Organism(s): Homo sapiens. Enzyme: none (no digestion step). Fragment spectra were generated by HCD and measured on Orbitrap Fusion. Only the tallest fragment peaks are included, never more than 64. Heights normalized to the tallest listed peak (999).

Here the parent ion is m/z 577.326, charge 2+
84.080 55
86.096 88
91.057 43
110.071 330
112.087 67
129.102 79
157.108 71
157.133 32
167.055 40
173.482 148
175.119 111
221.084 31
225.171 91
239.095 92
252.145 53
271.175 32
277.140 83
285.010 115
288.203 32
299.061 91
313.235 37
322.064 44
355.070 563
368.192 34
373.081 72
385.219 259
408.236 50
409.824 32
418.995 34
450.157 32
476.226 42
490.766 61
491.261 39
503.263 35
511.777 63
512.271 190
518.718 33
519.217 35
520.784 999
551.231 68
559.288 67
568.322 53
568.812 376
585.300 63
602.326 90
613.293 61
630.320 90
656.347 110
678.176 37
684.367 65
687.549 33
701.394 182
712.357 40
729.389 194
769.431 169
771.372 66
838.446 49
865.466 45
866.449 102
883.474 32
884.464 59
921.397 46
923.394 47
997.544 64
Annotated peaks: 86.096 is immonium L/I, 110.071 is immonium H, 112.087 is immonium R-NH3, 271.175 is y2-NH3+, 288.203 is y2+, 368.192 is b3-NH3+, 385.219 is b3+, 408.236 is y3-NH3+, 490.766 is y9-NH3++, 503.263 is b9-NH3++, 511.777 is b9++, 559.288 is b5+, 568.322 is precursor-H2O++, 568.812 is precursor-NH3++, 602.326 is a6+, 613.293 is b6-NH3+, 630.320 is b6+, 701.394 is a7+, 712.357 is b7-NH3+, 729.389 is b7+, 769.431 is y7+, 866.449 is b8+, 884.464 is y8+, 997.544 is y9+
Match: RLDSSAVHRI
Est. probability: 0.99
Modifications: none; Monoisotopic mass: 1152.6364 Da; Matched intensity: 40%; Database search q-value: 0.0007; Organism: Homo sapiens; Neutral mass: 1152.637 Da; Residues the ladder does not order: none